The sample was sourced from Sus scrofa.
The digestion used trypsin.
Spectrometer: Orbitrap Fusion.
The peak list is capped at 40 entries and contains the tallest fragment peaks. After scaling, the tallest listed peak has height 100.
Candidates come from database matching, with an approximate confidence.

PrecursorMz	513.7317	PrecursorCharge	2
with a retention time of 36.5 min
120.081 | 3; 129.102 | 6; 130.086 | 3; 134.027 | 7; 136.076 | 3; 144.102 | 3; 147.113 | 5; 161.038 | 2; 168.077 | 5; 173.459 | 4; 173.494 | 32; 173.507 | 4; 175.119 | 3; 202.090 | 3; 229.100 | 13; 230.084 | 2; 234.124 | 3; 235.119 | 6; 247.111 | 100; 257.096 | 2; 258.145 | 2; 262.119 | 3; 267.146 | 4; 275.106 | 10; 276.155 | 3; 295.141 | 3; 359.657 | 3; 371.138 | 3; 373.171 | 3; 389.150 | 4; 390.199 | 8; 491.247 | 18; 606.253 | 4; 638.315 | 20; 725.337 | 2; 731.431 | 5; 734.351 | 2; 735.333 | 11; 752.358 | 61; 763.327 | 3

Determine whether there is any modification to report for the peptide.
Yes, report carboxymethylation on C1.

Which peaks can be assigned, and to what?
120.081 immonium F, 129.102 y(1)-H2O, 130.086 y(1)-NH3, 134.027 a(1), 147.113 y(1), 234.124 NF-CO internal, 247.111 a(2), 257.096 b(2)-H2O, 258.145 y(2)-H2O, 262.119 NF internal, 275.106 b(2), 276.155 y(2), 371.138 b(3)-H2O, 373.171 y(3)-NH3, 389.150 b(3), 390.199 y(3), 491.247 y(4), 638.315 y(5), 734.351 y(6)-H2O, 735.333 y(6)-NH3, 752.358 y(6)

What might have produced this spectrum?
1. C(+58.01)INFTNEK - firm, 99%